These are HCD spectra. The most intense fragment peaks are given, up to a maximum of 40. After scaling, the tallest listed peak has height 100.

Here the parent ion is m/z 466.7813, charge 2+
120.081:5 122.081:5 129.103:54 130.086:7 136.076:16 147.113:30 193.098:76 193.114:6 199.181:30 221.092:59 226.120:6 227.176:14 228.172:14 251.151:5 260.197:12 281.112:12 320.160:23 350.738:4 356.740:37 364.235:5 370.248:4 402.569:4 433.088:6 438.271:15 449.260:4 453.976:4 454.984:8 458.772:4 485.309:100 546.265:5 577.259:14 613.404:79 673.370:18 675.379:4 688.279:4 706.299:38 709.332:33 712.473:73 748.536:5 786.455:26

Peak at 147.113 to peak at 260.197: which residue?
Observed 113.084, residue mass 113.084, matched to leucine or isoleucine (L/I).

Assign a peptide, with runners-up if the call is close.
GYVKPQIK
Certainty: almost certain
Also possible: none in contention

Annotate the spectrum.
129.103: y1-18 | 130.086: y1-17 | 136.076: imm. Y | 147.113: y1 | 193.098: a2 | 221.092: b2 | 226.120: PQ internal | 228.172: VK internal | 260.197: y2 | 320.160: b3 | 356.740: y6(2+) | 370.248: y3-18 | 438.271: y7(2+) | 485.309: y4 | 613.404: y5 | 673.370: b6 | 712.473: y6 | 786.455: b7

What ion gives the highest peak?
The m/z 485.309 peak is y4, meaning the last 4 residues (PQIK), charge 1+.

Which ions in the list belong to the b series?
b2, b3, b6 and b7.

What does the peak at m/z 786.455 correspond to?
That's b7 at m/z 786.455, in other words the first 7 residues (GYVKPQI), charge 1+.

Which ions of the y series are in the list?
y1, y2, y4, y5, y6 and y7.